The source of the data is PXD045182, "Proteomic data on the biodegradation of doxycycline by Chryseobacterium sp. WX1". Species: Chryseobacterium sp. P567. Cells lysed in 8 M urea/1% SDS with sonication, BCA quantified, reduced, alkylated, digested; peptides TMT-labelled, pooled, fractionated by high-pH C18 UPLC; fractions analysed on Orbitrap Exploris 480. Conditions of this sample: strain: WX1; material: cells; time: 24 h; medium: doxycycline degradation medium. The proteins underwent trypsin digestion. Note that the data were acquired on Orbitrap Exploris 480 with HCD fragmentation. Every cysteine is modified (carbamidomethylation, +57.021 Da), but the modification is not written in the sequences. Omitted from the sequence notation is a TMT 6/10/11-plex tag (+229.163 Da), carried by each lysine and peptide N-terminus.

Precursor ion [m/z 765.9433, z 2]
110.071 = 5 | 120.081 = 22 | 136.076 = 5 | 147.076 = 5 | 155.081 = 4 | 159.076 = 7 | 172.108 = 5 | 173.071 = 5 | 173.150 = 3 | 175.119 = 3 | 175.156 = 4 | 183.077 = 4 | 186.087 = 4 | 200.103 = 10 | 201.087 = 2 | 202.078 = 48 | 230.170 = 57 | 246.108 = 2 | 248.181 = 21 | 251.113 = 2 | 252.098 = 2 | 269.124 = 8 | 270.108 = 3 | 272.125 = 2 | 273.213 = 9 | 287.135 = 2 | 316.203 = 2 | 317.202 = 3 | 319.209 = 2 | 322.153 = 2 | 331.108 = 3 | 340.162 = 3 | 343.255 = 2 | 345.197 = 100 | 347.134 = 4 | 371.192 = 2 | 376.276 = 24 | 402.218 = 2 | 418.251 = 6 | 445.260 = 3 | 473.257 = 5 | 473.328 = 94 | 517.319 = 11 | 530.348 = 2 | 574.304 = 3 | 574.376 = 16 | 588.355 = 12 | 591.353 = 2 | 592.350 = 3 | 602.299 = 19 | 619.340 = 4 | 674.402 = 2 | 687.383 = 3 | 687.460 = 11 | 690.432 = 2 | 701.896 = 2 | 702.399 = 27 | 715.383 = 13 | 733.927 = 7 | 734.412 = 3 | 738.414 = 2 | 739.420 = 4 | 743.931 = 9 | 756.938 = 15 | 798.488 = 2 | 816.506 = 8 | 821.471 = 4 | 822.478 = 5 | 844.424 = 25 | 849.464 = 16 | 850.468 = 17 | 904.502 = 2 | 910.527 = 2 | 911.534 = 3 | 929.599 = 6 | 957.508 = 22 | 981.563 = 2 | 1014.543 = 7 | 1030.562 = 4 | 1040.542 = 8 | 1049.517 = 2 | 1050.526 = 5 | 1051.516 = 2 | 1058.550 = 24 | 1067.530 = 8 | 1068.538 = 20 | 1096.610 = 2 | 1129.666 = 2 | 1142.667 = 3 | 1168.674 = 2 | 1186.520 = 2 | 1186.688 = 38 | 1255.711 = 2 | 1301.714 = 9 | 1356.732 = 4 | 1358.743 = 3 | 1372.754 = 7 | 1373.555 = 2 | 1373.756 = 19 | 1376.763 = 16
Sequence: N(+0.98)GAEIELTPK
Assignment confidence: very high
Alternative assignments: none in contention
Modifications: deamidation on N1
Formula: C62[13C]8H117N13[15N]2O22
Monoisotopic mass: 1529.8707 Da
Precursor error: +0.9 ppm
Intensity explained: 52%
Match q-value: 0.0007
From protein: Response regulator transcription factor (EU348_17895, A0A411DRH5)
Assigned peaks:
int(AE-H2O): 183.077
int(AE): 201.087
cleaved tag: 230.170
a1: 317.202
b1: 345.197
int(GAEI): 371.192
y1: 376.276
b2: 402.218
a3: 445.260
b3: 473.257
y2: 473.328
a4: 574.304
y3: 574.376
b4: 602.299
a5: 687.383
y4: 687.460
b5: 715.383
precursor-H2O^2: 756.938
y5-H2O: 798.488
y5: 816.506
b6: 844.424
b7: 957.508
a8: 1030.562
b8-H2O: 1040.542
b8: 1058.550
y8: 1129.666
y9-H2O: 1168.674
y9: 1186.688